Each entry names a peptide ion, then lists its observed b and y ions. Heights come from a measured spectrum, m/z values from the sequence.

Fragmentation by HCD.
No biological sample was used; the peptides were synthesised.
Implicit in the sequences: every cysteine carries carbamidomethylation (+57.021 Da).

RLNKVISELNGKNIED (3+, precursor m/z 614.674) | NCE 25
134.045   882 [y1];
263.087   353 [y2];
306.203   235 [b5++];
362.745   646 [b6++];
376.171   59 [y3];
384.235   59 [b3];
406.261   118 [b7++];
451.733   59 [y8++];
470.782   588 [b8++];
512.330   235 [b4];
527.324   999 [b9++];
611.399   353 [b5];
612.857   118 [b11++];
616.312   118 [y11++];
618.309   59 [y5];
675.331   470 [y6];
676.904   411 [b12++];
733.926   353 [b13++];
789.374   646 [y7];
854.989   411 [b15++];
902.458   235 [y8];
940.557   176 [b8];
1031.500   59 [y9];
1118.532   235 [y10]

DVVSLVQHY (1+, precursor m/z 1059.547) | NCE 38
215.103   999 [b2];
314.171   530 [b3];
319.140   856 [y2];
401.203   428 [b4];
447.199   51 [y3];
514.287   133 [b5];
546.267   51 [y4];
613.356   41 [b6];
659.351   10 [y5];
746.383   20 [y6]

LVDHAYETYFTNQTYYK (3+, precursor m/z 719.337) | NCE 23
147.113   210 [y1];
213.160   30 [b2];
237.123   90 [y3++];
310.176   310 [y2];
408.698   50 [y6++];
414.698   40 [b7++];
459.222   220 [y7++];
465.222   180 [b8++];
473.239   190 [y3];
532.756   619 [y8++];
536.283   80 [b5];
546.753   170 [b9++];
574.287   270 [y4];
614.288   80 [y9++];
620.288   80 [b10++];
664.812   20 [y10++];
670.812   140 [b11++];
699.346   100 [b6];
702.346   190 [y5];
727.833   30 [b12++];
729.333   10 [y11++];
791.862   70 [b13++];
816.389   579 [y6];
828.389   260 [b7];
842.386   60 [b14++];
914.912   40 [y14++];
917.436   999 [y7];
923.918   10 [b15++];
929.436   529 [b8];
972.426   10 [y15++];
1064.505   679 [y8];
1092.500   490 [b9];
1227.568   80 [y9];
1239.568   120 [b10];
1328.616   10 [y10];
1340.616   30 [b11]

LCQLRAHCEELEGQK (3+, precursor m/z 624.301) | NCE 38
147.113   739 [y1];
274.122   430 [b2];
275.171   110 [y2];
332.193   779 [y3];
402.181   130 [b3];
440.235   150 [b7++];
461.235   350 [y4];
496.721   40 [y8++];
520.250   290 [b8++];
565.251   40 [y9++];
574.320   240 [y5];
584.771   410 [b9++];
649.292   999 [b10++];
671.366   260 [b5];
678.820   80 [y11++];
703.362   210 [y6];
705.834   150 [b11++];
735.362   170 [y12++];
742.403   160 [b6];
770.356   50 [b12++];
798.867   90 [b13++];
799.391   330 [y13++];
832.405   170 [y7];
992.435   170 [y8];
1129.494   40 [y9];
1200.531   40 [y10];
1297.578   100 [b10]

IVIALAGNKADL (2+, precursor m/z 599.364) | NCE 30
132.102   200 [y1];
213.160   999 [b2];
247.129   130 [y2];
326.244   360 [b3];
397.281   480 [b4];
401.227   60 [y8++];
436.745   20 [y9++];
446.261   130 [y4];
493.287   20 [y10++];
510.365   70 [b5];
560.304   70 [y5];
581.402   30 [b6];
617.325   480 [y6];
688.362   629 [y7];
801.446   400 [y8];
872.484   529 [y9];
951.599   70 [b10];
985.568   360 [y10];
1066.625   100 [b11];
1084.636   40 [y11]

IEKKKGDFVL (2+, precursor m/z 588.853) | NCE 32
132.102   140 [y1];
231.170   140 [y2];
243.134   280 [b2];
371.229   30 [b3];
400.237   30 [b7++];
467.790   210 [y8++];
473.771   290 [b8++];
499.324   40 [b4];
523.306   999 [b9++];
532.311   210 [y9++];
627.419   40 [b5];
678.382   130 [y6];
684.440   20 [b6];
799.467   100 [b7];
806.477   180 [y7];
934.572   310 [y8];
946.536   160 [b8];
1045.604   100 [b9];
1063.615   90 [y9]

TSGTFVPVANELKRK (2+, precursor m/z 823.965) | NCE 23
494.225   67 [b5];
527.822   133 [y9++];
593.293   200 [b6];
729.925   67 [y13++];
1054.637   999 [y9];
1153.705   133 [y10]

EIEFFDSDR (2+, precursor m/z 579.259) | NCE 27
175.119   230 [y1];
243.134   300 [b2];
290.146   40 [y2];
320.140   100 [y5++];
372.177   140 [b3];
377.178   250 [y3];
393.674   140 [y6++];
458.196   20 [y7++];
492.205   719 [y4];
519.245   30 [b4];
639.273   999 [y5];
666.313   30 [b5];
786.342   749 [y6];
915.384   809 [y7]

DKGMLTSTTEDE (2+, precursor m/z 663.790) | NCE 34
148.060   999 [y1];
244.129   120 [b2];
263.087   849 [y2];
301.151   40 [b3];
392.130   60 [y3];
432.191   150 [b4];
493.178   80 [y4];
545.275   220 [b5];
646.323   240 [b6];
733.355   90 [b7];
834.403   70 [b8];
935.450   110 [b9];
1064.493   80 [b10];
1179.520   60 [b11]

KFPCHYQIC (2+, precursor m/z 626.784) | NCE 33
179.048   999 [y1];
276.171   161 [b2];
292.133   419 [y2];
335.660   32 [b5++];
417.192   81 [b6++];
420.191   32 [y3];
481.221   274 [b7++];
533.254   16 [b4];
537.763   32 [b8++];
583.254   32 [y4];
670.313   81 [b5];
720.313   81 [y5];
833.376   129 [b6];
880.344   16 [y6];
961.435   97 [b7];
977.397   226 [y7];
1074.519   32 [b8];
1124.465   32 [y8]

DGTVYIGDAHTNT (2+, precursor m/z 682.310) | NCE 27
120.066   70 [y1];
173.056   30 [b2];
274.103   579 [b3];
335.156   30 [y3];
373.172   240 [b4];
496.228   50 [y9++];
536.235   230 [b5];
543.252   160 [y5];
545.762   30 [y10++];
649.319   60 [b6];
658.279   100 [y6];
715.301   909 [y7];
828.385   619 [y8];
991.448   999 [y9];
1090.516   120 [y10]

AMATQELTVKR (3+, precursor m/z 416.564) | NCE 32
175.119   539 [y1];
203.085   539 [b2];
252.169   60 [y4++];
274.122   40 [b3];
303.214   240 [y2];
308.711   80 [y5++];
373.232   40 [y6++];
402.282   280 [y3];
437.261   160 [y7++];
487.785   410 [y8++];
503.330   889 [y4];
523.304   350 [y9++];
588.824   30 [y10++];
616.414   809 [y5];
745.457   999 [y6];
873.515   430 [y7];
974.563   70 [y8];
1045.600   20 [y9]

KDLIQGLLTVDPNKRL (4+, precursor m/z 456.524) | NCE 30
132.102   50 [y1];
244.129   120 [b2];
288.203   10 [y2];
299.682   90 [b5++];
314.200   330 [y5++];
328.192   70 [b6++];
352.545   30 [y9+++];
357.213   240 [b3];
371.714   130 [y6++];
416.298   10 [y3];
421.248   180 [y7++];
470.297   350 [b4];
471.772   929 [y8++];
527.323   20 [y14+++];
528.314   999 [y9++];
530.341   30 [y4];
584.856   80 [y10++];
598.356   30 [b5];
613.367   450 [y11++];
627.394   400 [y5];
655.377   340 [b6];
677.396   30 [y12++];
742.421   180 [y6];
768.461   100 [b7];
841.489   90 [y7];
942.537   70 [y8];
1055.621   10 [y9]